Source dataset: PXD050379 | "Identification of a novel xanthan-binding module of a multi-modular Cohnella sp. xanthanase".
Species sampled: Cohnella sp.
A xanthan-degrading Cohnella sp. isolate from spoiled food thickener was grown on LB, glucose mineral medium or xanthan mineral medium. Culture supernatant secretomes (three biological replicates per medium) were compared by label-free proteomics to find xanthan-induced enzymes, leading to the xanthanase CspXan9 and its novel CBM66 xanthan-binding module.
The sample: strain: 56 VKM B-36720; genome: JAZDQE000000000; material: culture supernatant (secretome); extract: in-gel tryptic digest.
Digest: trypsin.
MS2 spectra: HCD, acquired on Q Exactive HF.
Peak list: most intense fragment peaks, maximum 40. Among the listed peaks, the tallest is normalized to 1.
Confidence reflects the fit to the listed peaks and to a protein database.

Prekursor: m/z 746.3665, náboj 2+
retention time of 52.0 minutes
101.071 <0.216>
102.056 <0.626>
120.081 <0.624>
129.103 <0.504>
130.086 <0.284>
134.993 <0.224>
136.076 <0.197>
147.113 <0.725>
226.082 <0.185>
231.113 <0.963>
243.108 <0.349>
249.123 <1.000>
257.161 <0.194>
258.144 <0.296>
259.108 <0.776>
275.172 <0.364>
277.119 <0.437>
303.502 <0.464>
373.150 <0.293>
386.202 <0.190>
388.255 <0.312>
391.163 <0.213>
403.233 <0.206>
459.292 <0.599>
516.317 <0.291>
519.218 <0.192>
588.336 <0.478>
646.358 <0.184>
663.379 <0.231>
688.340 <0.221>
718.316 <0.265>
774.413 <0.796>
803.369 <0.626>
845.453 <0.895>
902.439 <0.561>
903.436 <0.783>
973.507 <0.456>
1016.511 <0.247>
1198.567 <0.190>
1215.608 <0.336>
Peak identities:
  147.113 y1 +K
  275.172 y2 +Q
  388.255 y3 +L
  459.292 y4 +A
  588.336 y5 +E
  774.413 y6 +W
  845.453 y7 +A
  973.507 y8 +Q
  1215.608 y10 +NQ
  277.119 b2 +(ac)-SF
  391.163 b3 +N
  519.218 b4 +Q
  718.316 b6 +QA
  129.103 y1-H2O
  130.086 y1-NH3
  257.161 y2-H2O
  258.144 y2-NH3
  259.108 b2-H2O
  373.150 b3-H2O
  102.056 a1
  249.123 a2
  243.108 internal-NQ
  101.071 Q immonium
  120.081 F immonium
Assignment: (ac)-SFNQQAWEALQK
Estimated probability: 85%
Close rivals: none
Calculated mass: 1490.7154 Da; Bond coverage: 10 of 11; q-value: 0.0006; Residues the ladder does not order: S1-F2